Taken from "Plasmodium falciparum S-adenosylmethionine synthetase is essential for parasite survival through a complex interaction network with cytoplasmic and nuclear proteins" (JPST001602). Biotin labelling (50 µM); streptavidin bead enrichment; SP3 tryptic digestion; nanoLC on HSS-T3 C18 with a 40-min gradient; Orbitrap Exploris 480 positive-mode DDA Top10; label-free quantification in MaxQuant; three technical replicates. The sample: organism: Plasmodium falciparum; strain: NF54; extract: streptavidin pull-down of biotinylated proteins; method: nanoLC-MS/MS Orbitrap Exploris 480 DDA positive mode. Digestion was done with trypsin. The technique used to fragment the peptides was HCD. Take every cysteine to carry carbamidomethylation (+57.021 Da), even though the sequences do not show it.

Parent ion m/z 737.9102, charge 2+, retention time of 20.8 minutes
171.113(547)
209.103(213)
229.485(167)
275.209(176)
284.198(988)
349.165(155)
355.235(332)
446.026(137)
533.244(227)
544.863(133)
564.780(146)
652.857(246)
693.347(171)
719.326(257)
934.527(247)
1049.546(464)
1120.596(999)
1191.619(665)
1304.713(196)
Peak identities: 1120.596 y10+, 284.198 b3+, 1191.619 y11+, 171.113 b2+, 1049.546 y9+, 355.235 b4+, 934.527 y8+, 652.857 y12++, 1304.713 y12+, 275.209 y2+
First choice: GILAADESTQTIKK, probability 90%
Error: +1.3 ppm
Matched intensity: 75%
Order taken from the database: G1-I2, E7-I12